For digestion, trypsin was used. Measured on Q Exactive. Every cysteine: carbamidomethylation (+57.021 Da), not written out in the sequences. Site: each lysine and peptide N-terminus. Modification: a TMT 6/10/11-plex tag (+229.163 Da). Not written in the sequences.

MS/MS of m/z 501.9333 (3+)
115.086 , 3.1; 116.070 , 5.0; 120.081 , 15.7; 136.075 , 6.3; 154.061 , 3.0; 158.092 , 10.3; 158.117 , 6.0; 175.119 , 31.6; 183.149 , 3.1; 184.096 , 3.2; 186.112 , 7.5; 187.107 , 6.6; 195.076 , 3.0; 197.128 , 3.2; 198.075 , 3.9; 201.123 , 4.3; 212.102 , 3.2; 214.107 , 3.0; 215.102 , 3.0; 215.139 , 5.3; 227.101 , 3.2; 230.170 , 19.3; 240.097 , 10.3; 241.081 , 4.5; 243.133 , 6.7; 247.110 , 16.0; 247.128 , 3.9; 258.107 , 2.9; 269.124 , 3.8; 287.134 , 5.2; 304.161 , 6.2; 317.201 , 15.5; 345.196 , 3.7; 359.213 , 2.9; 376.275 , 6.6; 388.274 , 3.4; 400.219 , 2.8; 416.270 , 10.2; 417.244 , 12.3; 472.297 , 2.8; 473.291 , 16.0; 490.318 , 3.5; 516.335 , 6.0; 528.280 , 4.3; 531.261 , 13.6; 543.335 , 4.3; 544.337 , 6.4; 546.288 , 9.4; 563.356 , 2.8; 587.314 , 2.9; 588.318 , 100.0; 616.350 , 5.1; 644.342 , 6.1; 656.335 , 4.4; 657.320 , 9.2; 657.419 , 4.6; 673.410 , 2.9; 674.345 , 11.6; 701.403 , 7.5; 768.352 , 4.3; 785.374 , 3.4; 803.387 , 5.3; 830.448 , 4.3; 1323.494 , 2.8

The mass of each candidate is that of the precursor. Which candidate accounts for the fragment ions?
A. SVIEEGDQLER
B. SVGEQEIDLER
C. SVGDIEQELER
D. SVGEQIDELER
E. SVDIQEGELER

C, SVGDIEQELER.

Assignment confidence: confident, 99%
Fragment annotation: 158.092 (y1-NH3) | 175.119 (y1) | 215.139 (int(IE-CO)) | 230.170 (intact tag) | 240.097 (int(EQ-H2O)) | 243.133 (int(IE)) | 258.107 (int(EQ)) | 287.134 (y2-NH3) | 304.161 (y2) | 317.201 (b1) | 388.274 (a2) | 400.219 (y3-NH3) | 416.270 (b2) | 417.244 (y3) | 473.291 (b3) | 528.280 (y4-H2O) | 546.288 (y4) | 588.318 (b4) | 656.335 (y5-H2O) | 657.320 (y5-NH3) | 673.410 (a5) | 674.345 (y5) | 701.403 (b5) | 785.374 (y6-H2O) | 803.387 (y6) | 830.448 (b6)